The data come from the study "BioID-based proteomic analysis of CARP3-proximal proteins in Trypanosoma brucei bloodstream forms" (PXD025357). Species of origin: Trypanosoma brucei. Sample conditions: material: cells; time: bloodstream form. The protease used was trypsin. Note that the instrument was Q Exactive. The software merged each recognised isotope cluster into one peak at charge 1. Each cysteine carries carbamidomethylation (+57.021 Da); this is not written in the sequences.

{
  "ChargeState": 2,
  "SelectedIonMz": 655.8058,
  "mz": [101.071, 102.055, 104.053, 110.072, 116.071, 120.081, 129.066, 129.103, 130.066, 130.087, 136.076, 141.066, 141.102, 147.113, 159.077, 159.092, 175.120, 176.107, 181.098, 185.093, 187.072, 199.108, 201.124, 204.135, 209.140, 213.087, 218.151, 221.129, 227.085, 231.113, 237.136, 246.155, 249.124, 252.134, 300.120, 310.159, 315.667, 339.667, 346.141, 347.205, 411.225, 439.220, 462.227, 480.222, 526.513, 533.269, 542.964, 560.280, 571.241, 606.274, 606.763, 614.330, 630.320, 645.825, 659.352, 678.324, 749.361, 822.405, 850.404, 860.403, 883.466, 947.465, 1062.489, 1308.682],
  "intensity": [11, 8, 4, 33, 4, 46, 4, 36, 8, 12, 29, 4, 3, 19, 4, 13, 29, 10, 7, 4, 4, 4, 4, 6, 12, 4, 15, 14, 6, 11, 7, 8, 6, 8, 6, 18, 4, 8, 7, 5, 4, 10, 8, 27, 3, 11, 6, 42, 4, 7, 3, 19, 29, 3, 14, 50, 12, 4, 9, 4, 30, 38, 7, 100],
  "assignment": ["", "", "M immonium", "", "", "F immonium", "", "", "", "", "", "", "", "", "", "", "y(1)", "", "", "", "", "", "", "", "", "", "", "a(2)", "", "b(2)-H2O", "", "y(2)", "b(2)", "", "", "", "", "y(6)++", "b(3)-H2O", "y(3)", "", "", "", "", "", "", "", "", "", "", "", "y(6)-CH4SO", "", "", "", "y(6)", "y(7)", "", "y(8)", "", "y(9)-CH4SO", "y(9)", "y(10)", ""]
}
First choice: FTDPTAPSM[+15.9949]TAR
Est. probability: 99%
Runners-up: nothing close
PTMs: oxidation on M9 | Calculated mass: 1309.5973 Da | Matched intensity: 34% | Backbone bonds with an ion: 8 of 11 | Residues whose order the peaks leave open: F1-T2, P7-M9